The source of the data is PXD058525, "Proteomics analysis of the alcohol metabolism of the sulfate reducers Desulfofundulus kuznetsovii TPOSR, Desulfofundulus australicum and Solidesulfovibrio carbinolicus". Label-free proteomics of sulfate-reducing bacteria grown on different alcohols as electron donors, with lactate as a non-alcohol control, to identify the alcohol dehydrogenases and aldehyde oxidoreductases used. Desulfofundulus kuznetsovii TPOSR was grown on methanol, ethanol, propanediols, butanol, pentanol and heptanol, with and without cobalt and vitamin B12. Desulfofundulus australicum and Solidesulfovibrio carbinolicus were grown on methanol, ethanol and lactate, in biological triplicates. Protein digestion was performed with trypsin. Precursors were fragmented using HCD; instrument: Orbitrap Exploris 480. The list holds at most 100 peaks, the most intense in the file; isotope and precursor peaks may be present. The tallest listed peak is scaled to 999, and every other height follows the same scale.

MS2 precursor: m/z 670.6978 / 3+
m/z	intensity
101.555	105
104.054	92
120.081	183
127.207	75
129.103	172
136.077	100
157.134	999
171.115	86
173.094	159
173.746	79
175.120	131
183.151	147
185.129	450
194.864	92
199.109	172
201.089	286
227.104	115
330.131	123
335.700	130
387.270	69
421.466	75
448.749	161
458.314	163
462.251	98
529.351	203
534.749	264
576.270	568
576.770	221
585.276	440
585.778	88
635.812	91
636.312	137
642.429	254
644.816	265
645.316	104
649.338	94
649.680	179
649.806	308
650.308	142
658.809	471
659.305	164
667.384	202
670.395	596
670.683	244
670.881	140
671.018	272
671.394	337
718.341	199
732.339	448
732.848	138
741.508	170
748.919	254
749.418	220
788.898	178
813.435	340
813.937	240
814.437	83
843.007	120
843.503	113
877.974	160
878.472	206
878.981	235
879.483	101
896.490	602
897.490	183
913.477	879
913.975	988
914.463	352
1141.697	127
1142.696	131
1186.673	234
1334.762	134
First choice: AIAEEYFDSDKVLAGLLR
Certainty: fairly high
Chemical formula: C91H144N22O29
Calculated monoisotopic mass: 2009.0470 Da
Mass error: +12.2 ppm
Explained intensity: 41%
Bond coverage: 11 of 17
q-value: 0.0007
From protein: Glycosyltransferase family 1 protein (C3Y92_14260, A0A4P6HM83)
Fragment matches: {"175.120": "y1", "458.314": "y4", "529.351": "y5", "642.429": "y6", "741.508": "y7", "1186.673": "y11", "667.384": "y12²⁺", "748.919": "y13²⁺", "813.435": "y14²⁺", "877.974": "y15²⁺", "913.477": "y16²⁺", "185.129": "b2", "157.134": "a2", "330.131": "int(AEE)", "120.081": "imm F", "136.077": "imm Y", "749.418": "y13²⁺ isotope", "813.937": "y14²⁺ isotope", "814.437": "y14²⁺ 2nd isotope", "878.472": "y15²⁺ isotope", "878.981": "y15²⁺ 2nd isotope", "879.483": "y15²⁺ 3rd isotope", "913.975": "y16²⁺ isotope"}